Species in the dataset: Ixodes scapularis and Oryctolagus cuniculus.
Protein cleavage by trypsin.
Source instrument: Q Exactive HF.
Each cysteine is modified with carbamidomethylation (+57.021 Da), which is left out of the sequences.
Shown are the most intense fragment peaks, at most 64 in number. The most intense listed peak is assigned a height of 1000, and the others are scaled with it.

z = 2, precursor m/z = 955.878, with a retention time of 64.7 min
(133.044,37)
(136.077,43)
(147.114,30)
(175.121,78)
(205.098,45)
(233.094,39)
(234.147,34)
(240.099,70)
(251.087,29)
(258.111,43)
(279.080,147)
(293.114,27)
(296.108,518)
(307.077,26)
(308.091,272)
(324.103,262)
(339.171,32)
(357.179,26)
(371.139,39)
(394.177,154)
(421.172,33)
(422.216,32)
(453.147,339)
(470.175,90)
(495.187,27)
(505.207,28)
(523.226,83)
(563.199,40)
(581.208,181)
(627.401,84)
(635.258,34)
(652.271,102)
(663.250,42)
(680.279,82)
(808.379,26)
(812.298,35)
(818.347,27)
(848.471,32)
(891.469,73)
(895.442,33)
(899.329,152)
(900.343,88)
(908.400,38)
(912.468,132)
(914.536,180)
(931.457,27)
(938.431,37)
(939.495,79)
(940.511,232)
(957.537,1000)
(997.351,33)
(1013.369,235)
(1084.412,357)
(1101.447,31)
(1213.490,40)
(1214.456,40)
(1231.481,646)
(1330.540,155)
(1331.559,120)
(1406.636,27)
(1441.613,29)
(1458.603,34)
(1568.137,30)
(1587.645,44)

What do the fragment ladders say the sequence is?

In neutral form, the 2+ precursor at m/z 955.878 has a mass of 1909.741 Da.

The y ladder begins at 19.018 (water plus a proton) and is read from the C-terminus:
y1 147.114: +128.096 = K
y2 234.147: +87.033 = S
y3 394.177: +160.030 = C(+57.02)
y4 523.226: +129.049 = E
y5 652.271: +129.045 = E
y6 812.298: +160.027 = C(+57.02)
y7 899.329: +87.031 = S
y8 1013.369: +114.040 = N
y9 1084.412: +71.043 = A
y10 1231.481: +147.069 = F
y11 1330.540: +99.059 = V
y12 1458.603: +128.063 = Q
y13 1587.645: +129.042 = E
Delta mass, final y ion to intact peptide (MH+): 323.10 = a gap that could be C(+57.02) + Y

b fragments, read from the N-terminus, starting with one proton (1.007):
b2 324.103: +323.096 = a gap that could be C(+57.02) + Y
b3 453.147: +129.044 = E
b4 581.208: +128.061 = Q
b5 680.279: +99.071 = V

Putting the steps together: [gap 323.096]EQVFANSCEECSK. This is not a full sequence.

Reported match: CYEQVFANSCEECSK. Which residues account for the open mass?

323.096: C(+57.02)Y, 323.094 by calculation
Calculated mass 1909.728 Da; observed 1909.741 Da.

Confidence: confident
Marked peaks:
ion	m/z
a1	133.044
imm. Y	136.077
y1	147.114
y2	234.147
int EQ-H2O	240.099
int EQ	258.111
int YE	293.114
a2	296.108
b2	324.103
int EQV-H2O	339.171
int EQV	357.179
y3	394.177
int YEQ	421.172
b3	453.147
y4-H2O	505.207
y4	523.226
b4-H2O	563.199
b4	581.208
y5	652.271
b5-NH3	663.250
b5	680.279
y6	812.298
y7	899.329
y8	1013.369
y9	1084.412
y10-H2O	1213.490
y10-NH3	1214.456
y10	1231.481
y11	1330.540
y12	1458.603
y13	1587.645